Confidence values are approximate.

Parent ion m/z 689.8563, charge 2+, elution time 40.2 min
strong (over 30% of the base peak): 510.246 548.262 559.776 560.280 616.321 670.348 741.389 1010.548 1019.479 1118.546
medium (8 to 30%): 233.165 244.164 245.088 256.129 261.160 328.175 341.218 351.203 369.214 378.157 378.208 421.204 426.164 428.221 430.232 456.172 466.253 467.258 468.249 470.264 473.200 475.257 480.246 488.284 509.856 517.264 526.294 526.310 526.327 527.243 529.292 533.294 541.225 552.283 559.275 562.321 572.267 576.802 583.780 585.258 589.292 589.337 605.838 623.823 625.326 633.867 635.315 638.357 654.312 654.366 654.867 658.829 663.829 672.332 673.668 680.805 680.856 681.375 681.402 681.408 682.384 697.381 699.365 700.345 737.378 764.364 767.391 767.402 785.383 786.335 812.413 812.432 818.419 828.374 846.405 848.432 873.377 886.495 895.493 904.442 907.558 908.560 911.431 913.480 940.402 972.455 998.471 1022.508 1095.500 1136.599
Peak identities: {"a2": 233.165, "b2": 261.160, "b4": 475.257, "b8²⁺": 480.246, "y9²⁺": 510.246, "y5": 533.294, "y10²⁺": 559.776, "y11²⁺": 616.321, "y6": 670.348, "precursor-H2O²⁺": 680.856, "y7": 741.389, "a7": 818.419, "b7": 846.405, "y8": 904.442, "y9": 1019.479, "y10": 1118.546}
Ranking: {"FLVDYAHLDASK": "99%"}
Mods: none
Formula: C64H95N15O19
Calculated mass: 1377.6929 Da
Precursor mass error: +3.8 ppm
Intensity explained: 27%
Precursor neutral mass: 1377.698 Da

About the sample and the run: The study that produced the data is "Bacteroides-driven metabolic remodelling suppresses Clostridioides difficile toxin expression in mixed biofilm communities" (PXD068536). The sample was sourced from Phocaeicola dorei CL02T00C15. Conditions of this sample: strain: CL02T00C15; medium: SAB+ broth. The digesting enzyme was trypsin. Spectra from timsTOF Pro.